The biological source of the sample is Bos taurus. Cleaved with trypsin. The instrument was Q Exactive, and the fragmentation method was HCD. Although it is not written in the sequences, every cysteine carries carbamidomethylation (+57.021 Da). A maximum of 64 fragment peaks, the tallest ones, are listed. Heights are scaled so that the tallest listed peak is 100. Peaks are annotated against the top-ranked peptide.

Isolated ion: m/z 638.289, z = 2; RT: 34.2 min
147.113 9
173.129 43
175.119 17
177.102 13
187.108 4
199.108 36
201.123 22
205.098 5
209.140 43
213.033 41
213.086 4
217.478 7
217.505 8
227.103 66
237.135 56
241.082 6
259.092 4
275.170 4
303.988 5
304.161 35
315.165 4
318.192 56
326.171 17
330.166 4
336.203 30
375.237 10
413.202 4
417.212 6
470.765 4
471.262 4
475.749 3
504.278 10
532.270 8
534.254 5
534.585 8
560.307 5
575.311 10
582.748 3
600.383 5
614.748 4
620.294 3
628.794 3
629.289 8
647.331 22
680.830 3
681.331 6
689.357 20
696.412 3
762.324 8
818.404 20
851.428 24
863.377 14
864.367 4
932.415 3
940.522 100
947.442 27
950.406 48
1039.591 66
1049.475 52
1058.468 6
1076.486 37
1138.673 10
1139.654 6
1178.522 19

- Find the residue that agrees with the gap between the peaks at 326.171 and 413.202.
  It works out to 87.031, which fits serine (S) (residue mass 87.032).

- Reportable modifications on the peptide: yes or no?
  No, nothing to report.

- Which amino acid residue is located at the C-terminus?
  R (arginine).

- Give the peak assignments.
  y1+ = 175.12; a2+ = 199.11; b2+ = 227.10; y2+ = 304.16; b3+ = 326.17; b4+ = 413.20; y4+ = 532.27; y6+ = 762.32; y7+ = 863.38; y8+ = 950.41; y9+ = 1049.48; y10+ = 1178.52

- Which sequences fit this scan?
  PEVSTDDLDER
Est. probability: 99%
Likely interfering peptide: SLEEENAESLR/2 at m/z 638.80, with b2+ = 201.12; b3+ = 330.17; y3+ = 375.24; y4+ = 504.28; y5+ = 575.31; y6+ = 689.36; y7+ = 818.40; y8+ = 947.44; y9+ = 1076.49